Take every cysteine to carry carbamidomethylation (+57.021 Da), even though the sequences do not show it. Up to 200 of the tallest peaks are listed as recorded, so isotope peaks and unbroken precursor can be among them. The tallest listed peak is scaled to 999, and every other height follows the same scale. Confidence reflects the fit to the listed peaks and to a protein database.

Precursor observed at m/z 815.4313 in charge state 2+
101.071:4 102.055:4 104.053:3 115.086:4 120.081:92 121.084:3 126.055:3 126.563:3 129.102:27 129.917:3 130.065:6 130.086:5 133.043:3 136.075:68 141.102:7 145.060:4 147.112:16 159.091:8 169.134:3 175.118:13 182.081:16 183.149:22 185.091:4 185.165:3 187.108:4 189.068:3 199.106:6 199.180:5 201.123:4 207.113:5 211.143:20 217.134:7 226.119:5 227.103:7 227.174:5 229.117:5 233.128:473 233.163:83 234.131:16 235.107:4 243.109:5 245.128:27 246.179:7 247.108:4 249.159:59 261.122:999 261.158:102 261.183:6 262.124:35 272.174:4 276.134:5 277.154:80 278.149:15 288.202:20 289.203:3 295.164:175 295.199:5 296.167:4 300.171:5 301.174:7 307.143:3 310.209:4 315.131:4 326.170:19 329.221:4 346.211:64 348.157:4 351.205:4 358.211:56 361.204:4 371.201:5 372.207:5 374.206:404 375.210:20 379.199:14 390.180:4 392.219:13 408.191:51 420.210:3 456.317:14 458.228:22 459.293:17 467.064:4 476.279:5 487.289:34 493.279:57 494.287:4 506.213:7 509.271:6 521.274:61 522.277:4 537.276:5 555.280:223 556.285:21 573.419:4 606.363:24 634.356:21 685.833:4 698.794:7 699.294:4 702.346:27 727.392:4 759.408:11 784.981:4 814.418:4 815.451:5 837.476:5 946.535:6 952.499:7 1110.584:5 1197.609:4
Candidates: none found
Measured neutral mass: 1628.848 Da

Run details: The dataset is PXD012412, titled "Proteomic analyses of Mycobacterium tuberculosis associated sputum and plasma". Organisms in this study: Mycobacterium tuberculosis and Homo sapiens. Recorded for this sample: extract: FASP tryptic digest. Cleavage enzyme: trypsin. MS/MS on Q Exactive, fragmentation by HCD.